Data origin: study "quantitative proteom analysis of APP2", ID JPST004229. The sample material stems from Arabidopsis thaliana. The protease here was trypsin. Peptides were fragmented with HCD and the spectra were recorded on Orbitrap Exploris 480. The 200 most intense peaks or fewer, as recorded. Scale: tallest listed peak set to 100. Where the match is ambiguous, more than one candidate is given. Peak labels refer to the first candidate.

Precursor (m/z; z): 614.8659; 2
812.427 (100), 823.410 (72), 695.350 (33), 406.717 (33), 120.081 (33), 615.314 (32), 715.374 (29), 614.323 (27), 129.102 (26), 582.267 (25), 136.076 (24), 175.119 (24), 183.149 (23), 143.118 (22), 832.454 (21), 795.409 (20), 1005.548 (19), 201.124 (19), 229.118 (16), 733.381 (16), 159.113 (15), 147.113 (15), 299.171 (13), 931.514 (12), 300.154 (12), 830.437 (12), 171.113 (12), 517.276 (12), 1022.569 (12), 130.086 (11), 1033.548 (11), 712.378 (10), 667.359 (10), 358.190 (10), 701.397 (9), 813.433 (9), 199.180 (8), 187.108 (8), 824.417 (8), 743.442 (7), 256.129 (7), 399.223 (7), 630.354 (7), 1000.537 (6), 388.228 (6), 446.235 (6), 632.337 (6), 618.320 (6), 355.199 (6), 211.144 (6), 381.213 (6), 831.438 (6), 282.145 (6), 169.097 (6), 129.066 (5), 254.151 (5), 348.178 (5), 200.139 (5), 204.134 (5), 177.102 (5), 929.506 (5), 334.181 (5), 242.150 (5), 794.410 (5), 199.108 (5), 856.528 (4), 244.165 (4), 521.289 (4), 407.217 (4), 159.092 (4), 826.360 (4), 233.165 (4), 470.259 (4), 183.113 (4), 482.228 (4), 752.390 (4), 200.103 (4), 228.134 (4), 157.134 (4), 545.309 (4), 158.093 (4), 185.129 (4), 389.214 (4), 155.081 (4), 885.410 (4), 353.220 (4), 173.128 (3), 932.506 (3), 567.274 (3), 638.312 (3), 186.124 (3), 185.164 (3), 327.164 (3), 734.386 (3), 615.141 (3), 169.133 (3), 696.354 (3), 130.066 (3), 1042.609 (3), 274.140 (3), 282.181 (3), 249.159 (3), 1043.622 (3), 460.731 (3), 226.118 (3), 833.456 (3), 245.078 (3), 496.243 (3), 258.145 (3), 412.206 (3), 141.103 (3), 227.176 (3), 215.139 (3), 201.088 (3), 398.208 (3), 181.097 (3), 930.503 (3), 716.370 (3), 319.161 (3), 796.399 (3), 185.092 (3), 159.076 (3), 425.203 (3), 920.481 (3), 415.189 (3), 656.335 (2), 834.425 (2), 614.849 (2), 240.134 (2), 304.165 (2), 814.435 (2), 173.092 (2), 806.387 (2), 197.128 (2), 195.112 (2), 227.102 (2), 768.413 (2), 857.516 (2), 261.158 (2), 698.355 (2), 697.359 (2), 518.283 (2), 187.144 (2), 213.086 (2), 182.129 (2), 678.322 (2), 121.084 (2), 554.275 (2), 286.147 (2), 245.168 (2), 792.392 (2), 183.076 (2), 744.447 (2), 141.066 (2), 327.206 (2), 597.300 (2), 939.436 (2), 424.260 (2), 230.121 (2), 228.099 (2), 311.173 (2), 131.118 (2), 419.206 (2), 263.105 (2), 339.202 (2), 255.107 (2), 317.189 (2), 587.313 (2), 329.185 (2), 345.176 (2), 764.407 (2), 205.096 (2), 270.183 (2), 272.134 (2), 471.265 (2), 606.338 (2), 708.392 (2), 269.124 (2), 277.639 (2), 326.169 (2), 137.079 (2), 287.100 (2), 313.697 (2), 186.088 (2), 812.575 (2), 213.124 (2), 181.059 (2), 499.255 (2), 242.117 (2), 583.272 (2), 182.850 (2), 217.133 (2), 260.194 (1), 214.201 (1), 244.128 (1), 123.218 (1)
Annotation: 129.102 is y(1)-H2O, 159.113 is a(2), 147.113 is y(1), 517.276 is y(6), 130.086 is y(1)-NH3, 187.108 is b(2), 743.442 is y(8), 256.129 is b(3)-H2O, 630.354 is y(7), 446.235 is y(5), 355.199 is b(4)-H2O, 169.097 is b(2)-H2O, 204.134 is y(2), 856.528 is y(9), 389.214 is y(4), 186.124 is y(2)-H2O, 274.140 is b(3), 518.283 is y(6) isotope, 744.447 is y(8) isotope
Match: SVSVILLAGGQGK
Estimated probability: 0.90
Calculated monoisotopic mass: 1227.7187 Da | Explained intensity: 11% | Precursor neutral mass: 1227.717 Da | Residues whose order the peaks leave open: S1-V2, G10-Q11
Looks chimeric with: DLAVEGNEIIR [z=2] - 175.119 is y(1), 229.118 is b(2), 300.154 is b(3), 399.223 is b(4), 701.397 is y(6), 830.437 is y(7), 929.506 is y(8), 1000.537 is y(9)